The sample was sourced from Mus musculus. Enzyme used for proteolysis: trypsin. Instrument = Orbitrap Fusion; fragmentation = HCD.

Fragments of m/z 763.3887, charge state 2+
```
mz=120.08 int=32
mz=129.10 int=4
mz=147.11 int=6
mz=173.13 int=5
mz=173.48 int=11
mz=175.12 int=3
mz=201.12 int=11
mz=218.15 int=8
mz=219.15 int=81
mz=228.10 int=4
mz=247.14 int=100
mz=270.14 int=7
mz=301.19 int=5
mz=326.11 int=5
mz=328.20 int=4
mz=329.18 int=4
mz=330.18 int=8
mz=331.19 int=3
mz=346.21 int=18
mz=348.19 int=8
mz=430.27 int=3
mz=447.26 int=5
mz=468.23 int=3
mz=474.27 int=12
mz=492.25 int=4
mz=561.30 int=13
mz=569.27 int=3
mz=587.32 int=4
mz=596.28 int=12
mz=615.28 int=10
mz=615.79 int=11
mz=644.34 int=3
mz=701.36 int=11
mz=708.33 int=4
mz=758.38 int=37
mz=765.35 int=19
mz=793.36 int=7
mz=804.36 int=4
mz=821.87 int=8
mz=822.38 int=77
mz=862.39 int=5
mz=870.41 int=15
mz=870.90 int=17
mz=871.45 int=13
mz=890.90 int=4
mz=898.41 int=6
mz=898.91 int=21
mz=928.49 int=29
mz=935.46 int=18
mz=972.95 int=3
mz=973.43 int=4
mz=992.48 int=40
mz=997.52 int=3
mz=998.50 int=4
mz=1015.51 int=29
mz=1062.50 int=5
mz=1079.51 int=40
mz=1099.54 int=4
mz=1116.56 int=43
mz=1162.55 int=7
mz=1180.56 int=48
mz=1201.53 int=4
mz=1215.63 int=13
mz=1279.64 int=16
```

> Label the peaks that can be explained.
y_1 = 147.11 | y_2 = 218.15 | y_5 = 474.27 | y_6 = 561.30 | y_7 = 708.33 | y_8 = 765.35 | y_9 = 822.38 | y_10 = 935.46 | y_10++ = 468.23 | y_11 = 992.48 | y_12 = 1079.51 | y_14 = 1279.64 | b_2 = 247.14 | b_3 = 346.21 | b_4 = 447.26 | b_13 = 1180.56 | y_1-H2O = 129.10 | y_2-NH3 = 201.12 | y_3-NH3 = 329.18 | y_7-CH4SO = 644.34 | y_8-CH4SO = 701.36 | y_9-CH4SO = 758.38 | y_9-H2O = 804.36 | y_11-CH4SO = 928.49 | y_12-CH4SO = 1015.51 | y_13-CH4SO = 1116.56 | y_14-CH4SO = 1215.63 | b_3-H2O = 328.20 | b_13-H2O = 1162.55 | a_2 = 219.15 | int FVT-H2O = 330.18 | int FVT = 348.19 | imm F = 120.08

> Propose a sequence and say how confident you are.
VFVTSGLGGM[Oxidation]SGAQAK 99%

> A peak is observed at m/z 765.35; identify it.
That's y_8 at m/z 765.35, in other words the last 8 residues (GMSGAQAK), charge 1+.

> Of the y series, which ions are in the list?
y1, y2, y5, y6, y7, y8, y9, y10, y11, y12 and y14.

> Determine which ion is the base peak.
m/z 247.14 = b_2; the first 2 residues (VF), charge 1+.

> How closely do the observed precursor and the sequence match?
The deviation from the calculated m/z of 763.3876 is +1.5 ppm.